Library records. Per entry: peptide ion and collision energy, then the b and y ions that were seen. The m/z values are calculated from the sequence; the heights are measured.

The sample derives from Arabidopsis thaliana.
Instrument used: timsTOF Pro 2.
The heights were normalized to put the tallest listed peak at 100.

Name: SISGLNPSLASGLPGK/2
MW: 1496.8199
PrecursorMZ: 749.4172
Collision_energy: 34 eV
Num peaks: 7
572.304 100 b6
629.362 88 y7
756.389 96 b8
926.531 99 y10
1040.573 92 y11
1210.679 32 y13
1297.711 82 y14

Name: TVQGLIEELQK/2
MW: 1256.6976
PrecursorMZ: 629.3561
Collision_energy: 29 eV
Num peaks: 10
329.182 93 b3
386.203 80 b4
388.255 78 y3
517.298 89 y4
646.341 100 y5
759.425 93 y6
872.509 54 y7
929.530 88 y8
983.541 90 b9
1057.589 66 y9

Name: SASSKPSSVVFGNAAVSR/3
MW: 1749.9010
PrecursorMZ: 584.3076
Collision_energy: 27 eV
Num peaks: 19
262.151 62 y2
361.219 46 y3
416.214 100 b9²⁺
432.257 39 y4
461.235 37 b5
465.748 77 b10²⁺
503.294 60 y5
567.793 70 b12²⁺
617.337 72 y6
660.333 14 b14²⁺
674.358 54 y7
709.891 93 y14²⁺
732.352 40 b8
796.923 40 y16²⁺
821.426 54 y8
831.421 42 b9
832.442 42 y17²⁺
920.495 32 y9
930.489 35 b10

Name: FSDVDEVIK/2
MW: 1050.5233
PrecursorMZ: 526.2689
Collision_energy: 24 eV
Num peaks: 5
603.335 84 y5
693.273 80 b6
702.403 54 y6
817.430 100 y7
904.462 77 y8

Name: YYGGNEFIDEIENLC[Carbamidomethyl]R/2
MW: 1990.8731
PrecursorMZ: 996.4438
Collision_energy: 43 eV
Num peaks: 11
555.220 16 b5
562.277 28 y4
684.262 25 b6
691.319 7 y5
831.331 34 b7
944.415 100 b8
1048.473 27 y8
1161.557 18 y9
1301.568 35 b11
1308.625 44 y10
1665.754 15 y14

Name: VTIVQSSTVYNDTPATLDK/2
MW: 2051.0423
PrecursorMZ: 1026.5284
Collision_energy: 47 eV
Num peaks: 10
314.207 37 b3
375.224 32 y3
476.271 85 y4
628.366 89 b6
644.361 65 y6
745.409 56 y7
974.479 100 y9
1137.542 77 y10
1236.611 43 y11
1677.833 67 b16

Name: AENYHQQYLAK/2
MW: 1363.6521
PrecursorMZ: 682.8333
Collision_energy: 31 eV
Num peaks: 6
478.193 64 b4
743.311 100 b6
750.414 77 y6
871.369 45 b7
887.473 56 y7
1164.580 45 y9

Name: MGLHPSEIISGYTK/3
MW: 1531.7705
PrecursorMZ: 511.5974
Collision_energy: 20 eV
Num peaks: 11
376.673 99 b7²⁺
439.212 64 b4
468.245 68 y4
489.758 100 b9²⁺
533.273 60 b10²⁺
555.277 34 y5
668.361 34 y6
701.372 46 y13²⁺
752.340 62 b7
865.424 51 b8
1094.573 18 y10

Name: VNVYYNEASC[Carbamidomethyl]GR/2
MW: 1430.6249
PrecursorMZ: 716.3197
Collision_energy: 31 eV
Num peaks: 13
313.187 71 b3
392.171 47 y3
476.250 38 b4
479.203 41 y4
550.240 59 y5
639.314 99 b5
679.283 81 y6
753.357 38 b6
793.326 53 y7
956.389 68 y8
1040.468 25 b9
1119.452 100 y9
1218.521 62 y10

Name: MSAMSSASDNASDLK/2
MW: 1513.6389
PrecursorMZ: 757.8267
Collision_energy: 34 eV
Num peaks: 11
290.117 83 b3
421.157 55 b4
508.189 63 b5
647.336 57 y6
666.259 56 b7
762.363 100 y7
849.395 85 y8
920.432 73 y9
1007.464 41 y10
1094.496 68 y11
1225.536 60 y12